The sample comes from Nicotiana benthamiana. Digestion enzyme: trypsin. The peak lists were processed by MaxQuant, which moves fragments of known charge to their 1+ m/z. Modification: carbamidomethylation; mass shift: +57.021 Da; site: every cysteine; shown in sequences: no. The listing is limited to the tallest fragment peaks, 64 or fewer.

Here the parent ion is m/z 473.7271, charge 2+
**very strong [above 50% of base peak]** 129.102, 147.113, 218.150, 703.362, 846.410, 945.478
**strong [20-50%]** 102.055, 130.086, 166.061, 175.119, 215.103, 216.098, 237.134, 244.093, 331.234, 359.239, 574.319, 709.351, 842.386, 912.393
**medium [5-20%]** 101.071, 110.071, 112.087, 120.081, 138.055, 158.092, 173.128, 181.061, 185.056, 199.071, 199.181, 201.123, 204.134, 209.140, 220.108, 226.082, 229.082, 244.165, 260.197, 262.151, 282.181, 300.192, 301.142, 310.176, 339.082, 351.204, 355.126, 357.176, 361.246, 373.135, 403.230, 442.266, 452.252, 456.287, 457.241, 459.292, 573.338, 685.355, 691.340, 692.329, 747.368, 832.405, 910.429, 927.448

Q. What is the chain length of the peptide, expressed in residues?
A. It contains 8 residues.

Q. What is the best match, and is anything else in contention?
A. NEEDQIAK, 99%

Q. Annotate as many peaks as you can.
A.
  703.362 y6
  147.113 y1
  129.102 y1-H2O
  218.150 y2
  574.319 y5
  216.098 a2
  244.093 b2
  130.086 y1-NH3
  102.055 imm. E
  331.234 y3
  373.135 b3
  832.405 y7
  685.355 y6-H2O
  226.082 b2-H2O
  201.123 y2-NH3
  459.292 y4
  355.126 b3-H2O
  101.071 imm. Q
  357.176 int DQI
  442.266 y4-NH3